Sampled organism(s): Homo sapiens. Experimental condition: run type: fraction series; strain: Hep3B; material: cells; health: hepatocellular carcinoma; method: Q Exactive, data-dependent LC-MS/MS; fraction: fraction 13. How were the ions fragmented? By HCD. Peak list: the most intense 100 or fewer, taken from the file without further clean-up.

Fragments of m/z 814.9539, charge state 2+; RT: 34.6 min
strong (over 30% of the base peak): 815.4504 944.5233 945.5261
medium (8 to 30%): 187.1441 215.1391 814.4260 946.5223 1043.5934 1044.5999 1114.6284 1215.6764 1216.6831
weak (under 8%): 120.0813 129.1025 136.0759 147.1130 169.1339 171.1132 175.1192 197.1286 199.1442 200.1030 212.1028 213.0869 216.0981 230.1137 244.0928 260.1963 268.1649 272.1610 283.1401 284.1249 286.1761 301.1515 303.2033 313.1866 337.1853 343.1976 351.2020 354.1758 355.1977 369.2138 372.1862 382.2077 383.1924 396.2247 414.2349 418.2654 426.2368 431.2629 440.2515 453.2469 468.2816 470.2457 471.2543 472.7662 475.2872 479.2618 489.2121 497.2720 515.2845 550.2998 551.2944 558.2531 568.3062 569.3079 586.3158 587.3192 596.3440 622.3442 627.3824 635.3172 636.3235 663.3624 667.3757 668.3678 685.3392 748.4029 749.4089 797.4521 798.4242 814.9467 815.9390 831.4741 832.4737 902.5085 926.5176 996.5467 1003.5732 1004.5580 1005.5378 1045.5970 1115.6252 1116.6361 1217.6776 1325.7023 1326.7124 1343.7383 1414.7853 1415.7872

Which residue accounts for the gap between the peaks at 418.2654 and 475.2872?
The residue matching the gap of 57.0218 is glycine (G), residue mass 57.0215.

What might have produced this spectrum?
1) TLAQTAVPVLC[Carbamidomethyl]GSALK, 99%

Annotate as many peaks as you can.
944.5233 y9
945.5261 y9 13C
1043.5934 y10
1215.6764 y12
1114.6284 y11
215.1391 b2
187.1441 a2
1216.6831 y12 13C
946.5223 y9 13C2
1044.5999 y10 13C
568.3062 b6-H2O
1115.6252 y11 13C
748.4029 y7
286.1761 b3
635.3172 y6
200.1030 int AQ
475.2872 y5
301.1515 int AQT
283.1401 int AQT-H2O
586.3158 b6
129.1025 y1-H2O
414.2349 b4
212.1028 int QT-H2O
1414.7853 y14
197.1286 b2-H2O
372.1862 int AQTA
667.3757 b7-H2O
230.1137 int QT
1343.7383 y13
147.1130 y1
1326.7124 y13-NH3
216.0981 int GSA
569.3079 b6-H2O 13C
313.1866 int LAQ
369.2138 int TAVP
515.2845 b5
268.1649 b3-H2O
663.3624 y13-H2O^2+
1217.6776 y12 13C2
1116.6361 y11 13C2
636.3235 y6 13C
1045.5970 y10 13C2
396.2247 b4-H2O
668.3678 b7-NH3
272.1610 int TAV
260.1963 y2
1415.7872 y14 13C
472.7662 y9^2+
749.4089 y7 13C
497.2720 b5-H2O
418.2654 y4
587.3192 b6 13C
926.5176 y9-H2O
470.2457 int PVLC[Carbamidomethyl]
171.1132 int AV

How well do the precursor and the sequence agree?
The error is -2.1 ppm, given a calculated m/z of 814.9556.